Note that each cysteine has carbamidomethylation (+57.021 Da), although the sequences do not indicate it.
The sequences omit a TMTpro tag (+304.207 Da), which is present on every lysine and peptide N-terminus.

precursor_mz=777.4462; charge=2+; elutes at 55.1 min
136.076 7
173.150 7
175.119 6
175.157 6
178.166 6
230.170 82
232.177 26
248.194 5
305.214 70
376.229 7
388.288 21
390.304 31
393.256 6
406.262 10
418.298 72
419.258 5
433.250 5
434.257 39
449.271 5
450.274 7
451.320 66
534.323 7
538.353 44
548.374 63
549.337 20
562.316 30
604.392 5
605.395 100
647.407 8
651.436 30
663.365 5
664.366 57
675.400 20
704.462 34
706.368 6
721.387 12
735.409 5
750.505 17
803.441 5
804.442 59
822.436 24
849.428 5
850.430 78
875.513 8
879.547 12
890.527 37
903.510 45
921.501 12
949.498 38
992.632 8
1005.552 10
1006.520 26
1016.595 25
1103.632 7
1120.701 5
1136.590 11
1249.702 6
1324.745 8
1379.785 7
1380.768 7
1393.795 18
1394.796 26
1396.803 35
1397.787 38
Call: LMN(+0.98)GEVGPK
Match probability: 99%
Calculated mass: 1552.8780 Da
Explained intensity: 50%
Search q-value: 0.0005
Stretches of unproven order: none
Matched peaks: y1 = 451.320, y2 = 548.374, y3 = 605.395, y4 = 704.462, y6 = 890.527, y7 = 1005.552, y8 = 1136.590, b1 = 418.298, b2 = 549.337, b3 = 664.366, b4 = 721.387, b5 = 850.430, b6 = 949.498, b7 = 1006.520, a1 = 390.304, a5 = 822.436, a6 = 921.501, whole tag = 305.214

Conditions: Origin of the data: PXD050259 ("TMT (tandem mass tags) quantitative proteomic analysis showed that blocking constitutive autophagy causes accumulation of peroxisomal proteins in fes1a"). The biological material was derived from Arabidopsis thaliana. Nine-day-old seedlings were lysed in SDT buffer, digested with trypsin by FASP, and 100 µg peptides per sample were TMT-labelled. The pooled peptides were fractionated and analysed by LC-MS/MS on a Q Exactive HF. The sample: material: seedlings; medium: MS solid medium. Enzyme: trypsin. The fragmentation method was HCD, and the measurements were made on Q Exactive HF.